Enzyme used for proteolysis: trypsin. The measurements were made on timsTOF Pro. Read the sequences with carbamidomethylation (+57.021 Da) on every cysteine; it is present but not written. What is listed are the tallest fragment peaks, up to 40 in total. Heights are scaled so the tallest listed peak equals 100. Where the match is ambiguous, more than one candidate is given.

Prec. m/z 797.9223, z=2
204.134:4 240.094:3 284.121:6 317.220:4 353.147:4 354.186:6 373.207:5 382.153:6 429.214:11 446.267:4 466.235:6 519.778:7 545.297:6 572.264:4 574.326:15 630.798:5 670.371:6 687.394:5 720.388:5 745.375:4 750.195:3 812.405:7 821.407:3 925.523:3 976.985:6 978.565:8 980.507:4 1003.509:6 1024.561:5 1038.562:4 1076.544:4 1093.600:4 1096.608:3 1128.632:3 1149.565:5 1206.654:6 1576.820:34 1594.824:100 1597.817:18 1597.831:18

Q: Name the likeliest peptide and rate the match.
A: ETASLDKYLQEIGK
Estimated confidence: confident, 99%
Close rivals: -

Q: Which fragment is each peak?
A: y5 574.326 | y8 978.565 | y6-NH3 670.371 | b3-H2O 284.121 | b9-H2O 1003.509 | y10 1206.654 | y6 687.394 | b10 1149.565 | int(TASL) 373.207 | b11-H2O++ 630.798 | y4 446.267 | y2 204.134 | y3 317.220 | b7 745.375 | y9-NH3 1076.544 | y9 1093.600

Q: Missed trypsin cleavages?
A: 1 (after K7).

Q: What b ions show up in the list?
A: b7 and b10.

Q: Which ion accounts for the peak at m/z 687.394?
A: The signal at m/z 687.394 corresponds to y6, namely the last 6 residues (LQEIGK), charge 1+.

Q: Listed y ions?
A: y2, y3, y4, y5, y6, y8, y9 and y10.